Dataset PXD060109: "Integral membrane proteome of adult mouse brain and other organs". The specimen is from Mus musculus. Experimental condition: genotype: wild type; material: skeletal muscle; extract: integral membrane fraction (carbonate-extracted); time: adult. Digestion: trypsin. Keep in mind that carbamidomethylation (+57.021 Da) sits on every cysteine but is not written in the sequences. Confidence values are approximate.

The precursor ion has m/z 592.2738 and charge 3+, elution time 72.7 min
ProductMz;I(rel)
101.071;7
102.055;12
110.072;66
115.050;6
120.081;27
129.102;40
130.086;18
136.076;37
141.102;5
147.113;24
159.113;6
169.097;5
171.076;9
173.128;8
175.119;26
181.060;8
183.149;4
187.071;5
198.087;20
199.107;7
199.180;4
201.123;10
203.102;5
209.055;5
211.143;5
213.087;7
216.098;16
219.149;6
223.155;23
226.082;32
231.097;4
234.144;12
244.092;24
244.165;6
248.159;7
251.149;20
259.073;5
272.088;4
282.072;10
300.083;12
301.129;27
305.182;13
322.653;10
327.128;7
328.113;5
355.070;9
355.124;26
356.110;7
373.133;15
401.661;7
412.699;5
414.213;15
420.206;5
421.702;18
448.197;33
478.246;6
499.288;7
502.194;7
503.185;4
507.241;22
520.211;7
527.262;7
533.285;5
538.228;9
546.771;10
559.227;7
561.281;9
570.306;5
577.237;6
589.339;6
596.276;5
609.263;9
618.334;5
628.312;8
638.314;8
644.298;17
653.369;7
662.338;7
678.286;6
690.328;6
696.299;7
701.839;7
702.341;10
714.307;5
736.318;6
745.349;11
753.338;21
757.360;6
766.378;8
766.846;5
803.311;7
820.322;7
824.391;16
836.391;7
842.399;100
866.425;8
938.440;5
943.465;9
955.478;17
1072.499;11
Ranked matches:
* [Formyl]-NTEFYHIPTHSDASK	likely
* NT[Formyl]EFYHIPTHSDASK	unlikely
Too few site-determining ions to place the modification firmly.
Protein: PDZ and LIM domain protein 5 (Pdlim5, Q8CI51) | Protein positions: 247-261 | Measured neutral mass: 1773.800 Da
Identified fragments for the leading candidate: [(147.113, "y1+"), (234.144, "y2+"), (305.182, "y3+"), (420.206, "y4+"), (507.241, "y5+"), (644.298, "y6+"), (322.653, "y6++"), (745.349, "y7+"), (842.399, "y8+"), (421.702, "y8++"), (955.478, "y9+"), (478.246, "y9++"), (546.771, "y10++"), (628.312, "y11++"), (701.839, "y12++"), (244.092, "b2+"), (373.133, "b3+"), (520.211, "b4+"), (820.322, "b6+"), (129.102, "y1-H2O+"), (130.086, "y1-NH3+"), (824.391, "y8-H2O+"), (412.699, "y8-H2O++"), (757.360, "y13-H2O++"), (226.082, "b2-H2O+"), (355.124, "b3-H2O+"), (356.110, "b3-NH3+"), (502.194, "b4-H2O+"), (503.185, "b4-NH3+"), (803.311, "b6-NH3+"), (401.661, "b6-H2O++"), (115.050, "a1+"), (216.098, "a2+"), (183.149, "IP-CO internal"), (187.071, "DA internal"), (199.107, "PT internal"), (203.102, "TE-CO internal"), (211.143, "IP internal"), (213.087, "TE-H2O internal"), (223.155, "HI-CO internal"), (231.097, "TE internal"), (251.149, "HI internal"), (301.129, "YH internal"), (414.213, "YHI internal"), (448.197, "FYH internal"), (538.228, "PTHSD internal"), (561.281, "FYHI internal"), (577.237, "EFYH internal"), (609.263, "PTHSDA internal"), (102.055, "Imm-E"), (110.072, "Imm-H"), (120.081, "Imm-F"), (136.076, "Imm-Y"), (702.341, "y12++ isotope")]